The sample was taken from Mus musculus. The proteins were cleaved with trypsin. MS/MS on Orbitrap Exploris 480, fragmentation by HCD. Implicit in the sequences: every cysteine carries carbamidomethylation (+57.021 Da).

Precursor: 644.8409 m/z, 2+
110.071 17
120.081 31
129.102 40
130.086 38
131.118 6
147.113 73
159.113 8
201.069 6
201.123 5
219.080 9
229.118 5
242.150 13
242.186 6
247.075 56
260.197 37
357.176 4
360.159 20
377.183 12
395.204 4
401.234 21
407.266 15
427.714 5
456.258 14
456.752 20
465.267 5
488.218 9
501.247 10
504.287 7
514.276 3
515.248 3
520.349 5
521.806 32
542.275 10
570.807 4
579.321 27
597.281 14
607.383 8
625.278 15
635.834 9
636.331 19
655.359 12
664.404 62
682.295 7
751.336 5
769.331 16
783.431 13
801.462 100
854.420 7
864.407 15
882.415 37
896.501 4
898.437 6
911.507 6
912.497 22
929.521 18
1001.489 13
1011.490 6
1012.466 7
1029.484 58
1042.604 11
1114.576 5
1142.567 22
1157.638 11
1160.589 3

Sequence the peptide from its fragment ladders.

The neutral mass of the precursor (m/z 644.8409, 2+) is 1287.667 Da.

Beginning at water plus a proton (19.018), read the y ions from the C-terminus:
y1 147.113: +128.095 = K
y2 260.197: +113.084 = L/I
y3 407.266: +147.069 = F
y4 520.349: +113.083 = L/I
y5 607.383: +87.034 = S
y6 664.404: +57.021 = G
y7 801.462: +137.058 = H
y8 929.521: +128.059 = Q
y9 1042.604: +113.083 = L/I
y10 1157.638: +115.034 = D
Mass difference, last y ion to MH+: 131.04 = M

Reading from the N-terminal end, the b series starts at a proton (1.007):
b2 247.075: +246.068 = a gap that fits D + M (order open)
b3 360.159: +113.084 = L/I
b4 488.218: +128.059 = Q
b5 625.278: +137.060 = H
b6 682.295: +57.017 = G
b7 769.331: +87.036 = S
b8 882.415: +113.084 = L/I
b9 1029.484: +147.069 = F
b10 1142.567: +113.083 = L/I
Difference between MH+ less water and the last b ion: 128.10 = K

The peptide that matches is MDLQHGSLFLK, with a calculated mass of 1287.665 Da. These steps cannot tell L from I.

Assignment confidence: confident
Annotation: 110.071 = imm H, 120.081 = imm F, 129.102 = y_1-H2O, 130.086 = y_1-NH3, 147.113 = y_1, 201.123 = int(SL), 219.080 = a_2, 229.118 = int(DL), 242.150 = int(LQ), 242.186 = y_2-H2O, 247.075 = b_2, 260.197 = y_2, 357.176 = int(DLQ), 360.159 = b_3, 395.204 = int(HGSL), 401.234 = y_7^2, 407.266 = y_3, 456.258 = y_8-H2O^2, 456.752 = y_8-NH3^2, 465.267 = y_8^2, 488.218 = b_4, 515.248 = b_9^2, 520.349 = y_4, 521.806 = y_9^2, 570.807 = y_10-NH3^2, 579.321 = y_10^2, 597.281 = a_5, 607.383 = y_5, 625.278 = b_5, 635.834 = precursor-H2O^2, 636.331 = precursor-NH3^2, 664.404 = y_6, 682.295 = b_6, 769.331 = b_7, 801.462 = y_7, 854.420 = a_8, 864.407 = b_8-H2O, 882.415 = b_8, 911.507 = y_8-H2O, 912.497 = y_8-NH3, 929.521 = y_8, 1001.489 = a_9, 1029.484 = b_9, 1042.604 = y_9, 1114.576 = a_10, 1142.567 = b_10, 1157.638 = y_10